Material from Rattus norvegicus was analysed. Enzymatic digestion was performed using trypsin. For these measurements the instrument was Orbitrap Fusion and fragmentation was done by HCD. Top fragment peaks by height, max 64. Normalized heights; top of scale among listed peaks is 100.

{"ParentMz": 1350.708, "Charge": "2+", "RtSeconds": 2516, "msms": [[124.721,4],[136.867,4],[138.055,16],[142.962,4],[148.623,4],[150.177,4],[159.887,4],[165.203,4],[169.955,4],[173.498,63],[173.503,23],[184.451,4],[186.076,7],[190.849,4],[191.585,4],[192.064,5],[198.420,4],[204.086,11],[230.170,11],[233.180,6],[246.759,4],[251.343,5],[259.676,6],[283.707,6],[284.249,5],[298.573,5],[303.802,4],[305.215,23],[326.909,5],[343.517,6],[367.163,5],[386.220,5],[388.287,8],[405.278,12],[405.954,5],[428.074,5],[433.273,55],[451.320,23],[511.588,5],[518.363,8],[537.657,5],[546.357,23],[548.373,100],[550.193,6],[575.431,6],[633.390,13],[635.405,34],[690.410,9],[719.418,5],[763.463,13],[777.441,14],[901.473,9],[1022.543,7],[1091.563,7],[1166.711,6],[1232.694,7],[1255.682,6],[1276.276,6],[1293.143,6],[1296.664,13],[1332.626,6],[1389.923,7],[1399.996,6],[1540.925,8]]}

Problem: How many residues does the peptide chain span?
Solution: It has 21 residues.

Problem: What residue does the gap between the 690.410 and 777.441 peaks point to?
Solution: Delta = 87.031; match: serine (S) (residue mass 87.032).

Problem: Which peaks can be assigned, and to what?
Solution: 451.32 [y1 +K(+304.21)], 548.37 [y2 +P], 635.41 [y3 +S], 763.46 [y4 +Q], 433.27 [b1 +(+304.21)-Q], 546.36 [b2 +I], 633.39 [b3 +S], 690.41 [b4 +G], 777.44 [b5 +S], 1022.54 [b8 +STG], 405.28 [a1], 518.36 [a2], 305.22 [cleaved tag]

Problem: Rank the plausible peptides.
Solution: (+304.21)-QISGSSTGC(+57.02)LSSPNASVQSPK(+304.21)
How sure: 0.99
Competing matches: n/a

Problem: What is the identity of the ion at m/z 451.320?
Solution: The ion y1 accounts for m/z 451.320: the last residue (K), charge 1+.